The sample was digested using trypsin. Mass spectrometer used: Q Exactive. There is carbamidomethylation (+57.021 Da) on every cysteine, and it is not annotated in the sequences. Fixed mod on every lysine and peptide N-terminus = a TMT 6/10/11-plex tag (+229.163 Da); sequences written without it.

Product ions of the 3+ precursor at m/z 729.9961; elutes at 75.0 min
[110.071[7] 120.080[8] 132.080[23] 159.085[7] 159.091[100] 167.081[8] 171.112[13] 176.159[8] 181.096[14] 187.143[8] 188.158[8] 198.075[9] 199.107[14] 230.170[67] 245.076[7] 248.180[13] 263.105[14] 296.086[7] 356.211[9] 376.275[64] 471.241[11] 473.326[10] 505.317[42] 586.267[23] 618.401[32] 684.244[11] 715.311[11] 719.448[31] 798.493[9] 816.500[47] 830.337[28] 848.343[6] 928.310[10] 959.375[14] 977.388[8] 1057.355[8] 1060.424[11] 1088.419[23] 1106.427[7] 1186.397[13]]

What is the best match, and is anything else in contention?
GS(+79.97)DDEDEEWPTLEK
How sure: 0.99

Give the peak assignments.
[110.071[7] [none] 120.080[8] [none] 132.080[23] [none] 159.085[7] [none] 159.091[100] [immonium W] 167.081[8] [none] 171.112[13] [internal PT-CO] 176.159[8] [none] 181.096[14] [internal PT-H2O] 187.143[8] [none] 188.158[8] [none] 198.075[9] [none] 199.107[14] [internal PT] 230.170[67] [intact tag] 245.076[7] [internal DE] 248.180[13] [none] 263.105[14] [none] 296.086[7] [none] 356.211[9] [b2-H3PO4] 376.275[64] [y1] 471.241[11] [b3-H3PO4] 473.326[10] [none] 505.317[42] [y2] 586.267[23] [b4-H3PO4] 618.401[32] [y3] 684.244[11] [b4] 715.311[11] [b5-H3PO4] 719.448[31] [y4] 798.493[9] [y5-H2O] 816.500[47] [y5] 830.337[28] [b6-H3PO4] 848.343[6] [none] 928.310[10] [b6] 959.375[14] [b7-H3PO4] 977.388[8] [none] 1057.355[8] [b7] 1060.424[11] [none] 1088.419[23] [b8-H3PO4] 1106.427[7] [none] 1186.397[13] [b8]]